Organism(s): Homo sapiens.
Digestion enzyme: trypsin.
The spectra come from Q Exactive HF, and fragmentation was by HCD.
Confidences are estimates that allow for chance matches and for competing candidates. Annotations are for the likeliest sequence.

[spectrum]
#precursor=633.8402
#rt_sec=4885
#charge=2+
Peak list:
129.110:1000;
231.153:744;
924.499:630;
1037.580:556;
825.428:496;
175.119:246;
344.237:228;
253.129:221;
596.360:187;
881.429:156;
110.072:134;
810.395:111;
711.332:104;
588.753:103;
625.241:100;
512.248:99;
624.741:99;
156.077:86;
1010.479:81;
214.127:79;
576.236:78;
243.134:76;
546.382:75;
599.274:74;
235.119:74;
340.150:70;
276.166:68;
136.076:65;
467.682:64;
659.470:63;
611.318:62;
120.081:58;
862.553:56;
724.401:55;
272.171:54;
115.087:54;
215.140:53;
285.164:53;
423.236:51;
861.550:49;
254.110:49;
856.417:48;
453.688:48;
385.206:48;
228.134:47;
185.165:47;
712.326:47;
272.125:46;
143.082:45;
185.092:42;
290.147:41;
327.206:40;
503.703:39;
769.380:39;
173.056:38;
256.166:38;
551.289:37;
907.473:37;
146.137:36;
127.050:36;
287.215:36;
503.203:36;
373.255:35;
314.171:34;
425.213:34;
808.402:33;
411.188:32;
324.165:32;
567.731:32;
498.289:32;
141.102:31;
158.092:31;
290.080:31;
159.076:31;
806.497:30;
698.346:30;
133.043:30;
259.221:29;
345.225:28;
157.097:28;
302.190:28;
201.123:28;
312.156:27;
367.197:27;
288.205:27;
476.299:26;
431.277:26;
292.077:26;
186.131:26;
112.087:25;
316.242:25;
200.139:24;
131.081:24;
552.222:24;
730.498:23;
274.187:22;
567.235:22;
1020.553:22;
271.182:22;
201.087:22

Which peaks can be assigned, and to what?
  110.072 H immonium
  131.081 a2
  156.077 y1
  159.076 b2
  228.134 a3
  235.119 y2-H2O
  253.129 y2
  324.165 y3
  425.213 y4
  512.248 y5
  611.318 y6
  724.401 y7
  924.499 y9

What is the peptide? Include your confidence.
1) GTPSSLLVSTAPH, 99%

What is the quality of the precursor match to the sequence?
Taking 633.8381 as the calculated m/z, the error equals +3.4 ppm.

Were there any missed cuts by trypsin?
No missed sites.

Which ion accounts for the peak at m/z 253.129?
The peak at m/z 253.129 is y2: the last 2 residues (PH), charge 1+.